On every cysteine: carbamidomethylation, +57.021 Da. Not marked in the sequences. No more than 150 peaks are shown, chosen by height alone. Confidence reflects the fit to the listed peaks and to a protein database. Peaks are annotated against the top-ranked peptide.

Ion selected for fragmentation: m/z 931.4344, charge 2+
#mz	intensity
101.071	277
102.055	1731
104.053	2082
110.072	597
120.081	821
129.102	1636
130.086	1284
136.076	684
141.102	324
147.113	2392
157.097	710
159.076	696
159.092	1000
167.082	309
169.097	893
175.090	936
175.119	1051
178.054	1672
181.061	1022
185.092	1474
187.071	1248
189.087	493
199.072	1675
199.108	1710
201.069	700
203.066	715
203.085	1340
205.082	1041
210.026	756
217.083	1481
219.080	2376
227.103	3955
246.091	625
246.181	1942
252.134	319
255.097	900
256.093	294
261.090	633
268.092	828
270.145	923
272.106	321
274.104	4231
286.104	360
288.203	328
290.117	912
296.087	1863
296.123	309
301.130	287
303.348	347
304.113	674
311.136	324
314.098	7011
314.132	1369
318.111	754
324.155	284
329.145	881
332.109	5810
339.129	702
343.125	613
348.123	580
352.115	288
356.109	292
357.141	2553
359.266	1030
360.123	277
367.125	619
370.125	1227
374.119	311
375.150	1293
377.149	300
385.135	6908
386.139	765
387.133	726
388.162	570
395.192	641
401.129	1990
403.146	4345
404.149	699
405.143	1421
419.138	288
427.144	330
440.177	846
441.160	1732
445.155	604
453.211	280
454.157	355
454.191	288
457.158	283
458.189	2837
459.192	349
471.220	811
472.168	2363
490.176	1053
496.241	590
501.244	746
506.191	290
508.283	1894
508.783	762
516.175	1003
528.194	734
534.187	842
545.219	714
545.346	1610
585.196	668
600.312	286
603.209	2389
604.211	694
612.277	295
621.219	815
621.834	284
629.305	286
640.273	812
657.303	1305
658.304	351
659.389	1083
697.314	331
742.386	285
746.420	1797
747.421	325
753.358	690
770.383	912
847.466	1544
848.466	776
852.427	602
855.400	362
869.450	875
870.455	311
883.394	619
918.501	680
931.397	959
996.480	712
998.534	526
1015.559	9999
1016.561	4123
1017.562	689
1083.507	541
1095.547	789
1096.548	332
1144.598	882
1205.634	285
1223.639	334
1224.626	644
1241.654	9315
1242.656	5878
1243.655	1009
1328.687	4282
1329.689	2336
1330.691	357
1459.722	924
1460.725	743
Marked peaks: y1 (147.113); y2 (246.181); y3 (359.266); y4 (545.346); y5 (659.389); y6 (746.420); y7 (847.466); y8 (918.501); y9 (1015.559); y9++ (508.283); y10 (1144.598); y11 (1241.654); y12 (1328.687); y13 (1459.722); b2 (217.083); b3 (332.109); b4 (403.146); b5 (534.187); b6 (621.219); y1-H2O (129.102); y1-NH3 (130.086); y9-NH3 (998.534); y11-H2O (1223.639); y11-NH3 (1224.626); b2-H2O (199.072); b3-H2O (314.098); b4-H2O (385.135); b5-H2O (516.175); b6-H2O (603.209); a1 (102.055); a2 (189.087); a3 (304.113); a4 (375.150); a5 (506.191); int(PA-CO) (141.102); int(SP-CO) (157.097); int(DA-CO) (159.076); int(SP-H2O) (167.082); int(PA) (169.097); int(AM-CO) (175.090); int(SP) (185.092); int(DA) (187.071); int(PE-CO) (199.108); int(MS-H2O) (201.069); int(SD) (203.066); int(AM) (203.085); int(MS) (219.080); int(PE) (227.103); int(PAT-H2O) (252.134); int(SDA-H2O) (256.093); int(PAT) (270.145); int(AMS-H2O) (272.106); int(SDA) (274.104); int(AMS) (290.117); int(NW) (301.130); int(DAM) (318.111); int(PEP) (324.155); int(SNW) (388.162); int(PEPA) (395.192); int(SDAM) (405.143); int(PATSN) (471.220); int(PEPAT) (496.241); int(SNWL) (501.244); int(PATSNW) (657.303); Imm-M (104.053); Imm-W (159.092); b4-H2O iso1 (386.139); b4 iso1 (404.149); y9++ iso1 (508.783); b6-H2O iso1 (604.211); int(PATSNW) iso1 (658.304); y6 iso1 (747.421); y7 iso1 (848.466); y9 iso1 (1016.561); y9 iso2 (1017.562); y11 iso1 (1242.656); y11 iso2 (1243.655); y12 iso1 (1329.689); y12 iso2 (1330.691); y13 iso1 (1460.725)
Suggested sequence: ESDAMSPEPATSNWLVK
Chance of being right: 0.99
Other possibilities: none in contention
Modified residues: none
Theoretical neutral mass: 1860.8564 Da
Error: -1.1 ppm
Share of listed intensity explained: 72%
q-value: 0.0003
Observed mass: 1860.854 Da
Residues whose order the peaks leave open: E1-S2

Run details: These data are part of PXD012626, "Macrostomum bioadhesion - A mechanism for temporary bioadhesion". Source species: Macrostomum lignano. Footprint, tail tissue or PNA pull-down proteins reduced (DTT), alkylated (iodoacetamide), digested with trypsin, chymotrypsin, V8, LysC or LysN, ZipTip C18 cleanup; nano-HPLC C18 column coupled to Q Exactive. Sample conditions: strain: DV1; material: tail tissue; extract: deglycosylated. Digestion of the proteins employed trypsin. The measurements used Q Exactive as the mass spectrometer and HCD for fragmentation.